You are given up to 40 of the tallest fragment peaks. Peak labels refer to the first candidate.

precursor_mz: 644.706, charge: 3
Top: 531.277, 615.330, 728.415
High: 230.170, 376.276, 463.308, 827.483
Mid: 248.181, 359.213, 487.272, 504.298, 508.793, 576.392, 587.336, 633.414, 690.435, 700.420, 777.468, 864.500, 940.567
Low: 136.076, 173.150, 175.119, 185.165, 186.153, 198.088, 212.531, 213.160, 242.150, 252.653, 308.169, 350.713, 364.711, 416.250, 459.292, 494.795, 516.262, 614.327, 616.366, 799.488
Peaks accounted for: 185.165 = IV-CO internal, 213.160 = IV internal, 230.170 = intact tag, 242.150 = QI internal, 359.213 = b(1), 376.276 = y(1), 463.308 = y(2), 487.272 = b(2), 576.392 = y(3), 587.336 = a(3), 615.330 = b(3), 633.414 = y(4), 690.435 = y(5), 700.420 = a(4), 728.415 = b(4), 777.468 = y(6), 799.488 = a(5), 827.483 = b(5), 864.500 = y(7), 940.567 = b(6)
Sequence: [TMT6plex]-EQQIVIQSSGGLSK[TMT6plex] - highly likely
PTMs: a TMT 6/10/11-plex tag on the N-terminus and a TMT 6/10/11-plex tag on K14
Molecular formula: C78[13C]8H148N20[15N]2O27
Calculated monoisotopic mass: 1931.1093 Da
Share of listed intensity explained: 71%
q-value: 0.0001
Source protein: Stress-70 protein, mitochondrial (Hspa9, P38647)
Taxon: Mus musculus
Precursor neutral mass: 1931.096 Da
Order not fixed by the main ion series: none

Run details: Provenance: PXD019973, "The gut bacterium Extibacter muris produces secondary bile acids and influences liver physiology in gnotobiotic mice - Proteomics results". Species of origin: Mus musculus. The sample: material: liver. Protein digestion was performed with trypsin. Instrument used: Q Exactive HF.